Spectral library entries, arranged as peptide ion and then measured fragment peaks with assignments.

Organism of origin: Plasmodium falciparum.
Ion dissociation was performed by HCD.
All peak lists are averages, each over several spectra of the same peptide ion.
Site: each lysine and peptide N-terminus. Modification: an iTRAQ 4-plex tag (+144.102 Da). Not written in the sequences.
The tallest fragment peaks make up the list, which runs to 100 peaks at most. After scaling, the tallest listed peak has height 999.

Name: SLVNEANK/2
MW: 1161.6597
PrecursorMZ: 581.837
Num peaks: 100
136.075 38
145.109 358 whole tag
163.119 61
175.119 39
183.149 45
204.146 125 a1+
214.131 69
216.146 44
228.181 67
232.141 256 b1+
246.193 64
274.189 39 y1-NH3+
291.215 829 y1+
301.199 42
303.178 37
306.651 38
317.230 76 a2+
344.241 53
345.225 218 b2+
370.258 43
374.253 62
375.199 46
376.202 74
388.232 167 y2-NH3+
388.268 406
405.258 394 y2+
416.299 355 a3+
429.768 49
438.248 104
444.294 372 b3+
446.237 98
447.240 157
454.279 97
458.286 43 y3-H2O+
466.243 48
476.295 740 y3+
494.288 52
502.310 54
502.564 43
502.813 117
503.064 88
503.314 205
511.299 97
525.280 44
531.317 62
535.264 167
550.842 47
553.274 93
558.337 322 b4+
559.845 450
561.313 84
564.321 56
565.317 41
571.843 117
572.340 171
572.833 541 precursor-H2O++
573.326 742 precursor-NH3++
587.327 212 y4-H2O+
604.343 99
605.338 406 y4+
608.353 607
622.713 40
636.860 73
637.354 102
645.869 37
659.385 99 a5+
681.385 86
685.326 45
687.380 301 b5+
695.384 163
702.354 189 y5-NH3+
712.451 47
713.451 123
714.455 176
715.457 185
718.383 41
719.381 999 y5+
730.349 53
731.910 85
745.498 47
747.499 132
758.417 121 b6+
772.423 55
773.425 75
785.491 61
801.425 54 y6-NH3+
802.442 59
818.449 473 y6+
829.414 79
872.465 52 b7+
873.449 71
890.469 52
914.519 39
931.532 233 y7+
946.485 64
1000.554 57
1001.542 86
1016.585 68
1017.527 86
1018.566 503
Probability correct: 0.99

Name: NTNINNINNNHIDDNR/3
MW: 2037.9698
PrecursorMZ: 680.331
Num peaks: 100
101.071 49
102.055 91
104.053 41
110.072 564 imm. H
127.087 36
129.103 178
130.087 71
133.061 92
136.062 124
136.076 281
145.109 201 whole tag
145.114 36
147.113 110
152.057 341
156.077 55
158.093 43 y1-NH3+
167.046 41
171.077 43
175.120 187 y1+
181.062 38
183.114 42
184.073 141
185.057 73
195.041 52
198.088 56 TN-H2O internal
199.072 46
200.140 114 NI-CO internal
201.099 40 NN-CO internal
202.083 69 DN-CO internal
212.068 170
216.099 143 TN internal
223.156 48 HI-CO internal
225.099 39
226.083 75
226.120 50
228.135 115 NI internal
228.183 70
229.094 244 NN internal
230.078 136 DN internal
231.159 44 a1+
235.084 52
244.094 69
251.152 46 HI internal
252.111 76 NH internal
253.094 35
255.110 42
259.154 225 b1+
261.157 53
271.658 45
272.137 166 y2-NH3+
289.163 999 y2+
291.216 491
299.101 35
309.085 59
325.152 37
326.111 52
327.095 37
341.111 34
342.177 48 NIN internal
343.138 40 NNN internal
344.122 43
360.203 66 b2+
373.198 62
374.181 43
385.185 105 y6++
388.233 64
399.699 45
402.249 42
404.191 221 y3+
404.301 49
405.260 137
408.212 73
420.260 62
425.181 46
430.220 70
446.250 41 a3+
474.246 429 b3+
481.209 51 HIDD internal
488.223 49
518.344 52
519.218 252 y4+
519.306 73
559.336 107 a4+
587.331 332 b4+
616.365 109
632.302 301 y5+
642.287 49
669.316 38
674.992 63
701.374 232 b5+
769.363 216 y6+
787.424 35 a6+
798.391 75 b6-NH3+
815.418 294 b6+
866.379 40 y7-NH3+
883.405 88 y7+
928.503 68 b7+
997.449 70 y8+
1094.468 54 y9-NH3+
1111.492 119 y9+
Probability correct: 0.99

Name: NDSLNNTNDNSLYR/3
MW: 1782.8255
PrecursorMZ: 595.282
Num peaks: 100
101.071 83
102.055 195
104.053 70
110.072 496
129.067 99
129.103 345
130.051 91
130.087 102
133.044 192
133.061 173
136.076 681 imm. Y
145.109 348 whole tag
147.114 180
153.067 79
156.078 69
157.062 99
158.093 107 y1-NH3+
167.046 99
171.077 189
173.130 107 SL-CO internal
175.120 684 y1+
181.062 84
183.114 91 SL-H2O internal
184.073 208 NS-H2O internal
185.057 131
195.041 138
198.089 124 NT-H2O internal
199.072 114
200.140 107 LN-CO internal
201.124 95 SL internal
202.083 168 NS internal
212.068 318
212.105 120
213.052 88
216.099 179 NT internal
217.113 95
226.084 114
226.120 84
228.135 141 LN internal
228.183 132
229.094 265 NN internal
230.079 305 ND internal
230.619 83
244.094 84
259.154 251 b1+
281.089 69
291.216 997
295.105 70
299.100 99
301.202 86
313.116 75
321.158 183 y2-NH3+
327.095 70
338.184 563 y2+
355.072 83
357.070 134
359.204 81
362.255 69
374.182 511 b2+
378.249 138
388.234 98
402.249 99
404.301 162
405.261 290
412.188 98
420.260 83
420.706 75
433.219 107 a3+
443.204 541 b3-H2O+
451.270 282 y3+
461.215 999 b3+
518.345 80
519.304 98
528.295 72
530.946 80
531.615 147
538.302 502 y4+
546.270 86
546.313 167
556.290 405 b4-H2O+
575.306 111
591.325 79
607.363 95
618.290 97
634.334 78 y5-H2O+
635.318 172 y5-NH3+
652.345 727 y5+
656.357 79
660.350 90
687.354 117
689.347 265
750.344 108 y6-NH3+
767.373 553 y6+
785.361 122 b6-NH3+
802.385 264 b6+
847.360 74
864.389 220 y7-NH3+
881.417 721 y7+
965.441 72 y8-NH3+
982.463 145 y8+
Probability correct: 0.99